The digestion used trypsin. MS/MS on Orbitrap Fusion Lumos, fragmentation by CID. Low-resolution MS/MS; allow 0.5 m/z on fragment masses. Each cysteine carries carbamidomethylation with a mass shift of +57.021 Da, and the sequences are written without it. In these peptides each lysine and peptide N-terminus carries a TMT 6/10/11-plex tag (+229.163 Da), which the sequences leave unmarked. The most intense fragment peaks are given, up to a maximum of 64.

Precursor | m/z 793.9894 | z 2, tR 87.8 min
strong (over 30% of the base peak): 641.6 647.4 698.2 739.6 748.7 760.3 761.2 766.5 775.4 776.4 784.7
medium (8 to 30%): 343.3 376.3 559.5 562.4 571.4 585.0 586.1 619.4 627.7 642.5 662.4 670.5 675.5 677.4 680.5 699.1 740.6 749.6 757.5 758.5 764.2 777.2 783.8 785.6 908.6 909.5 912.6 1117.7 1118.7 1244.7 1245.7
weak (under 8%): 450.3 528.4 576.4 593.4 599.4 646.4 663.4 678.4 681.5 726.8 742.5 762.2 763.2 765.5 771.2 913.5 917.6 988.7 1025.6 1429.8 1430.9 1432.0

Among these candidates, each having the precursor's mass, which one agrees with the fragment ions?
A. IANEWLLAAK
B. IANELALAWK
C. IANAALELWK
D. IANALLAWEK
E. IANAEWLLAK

Select C (IANAALELWK). The matched b and y ions number 4 for A, 6 for B, 13 for C, 7 for D and 6 for E.

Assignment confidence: 99%
Labelled peaks:
343.3	b1
376.3	y1
450.3	y5-18(2+)
528.4	b3
562.4	y2
571.4	a4
599.4	b4
670.5	b5
675.5	y3
765.5	b6-18
766.5	b6-17
784.7	parent-18(2+)
912.6	b7
913.5	b7 13C
917.6	y5
988.7	y6
1025.6	b8
1244.7	y9
1245.7	y9 13C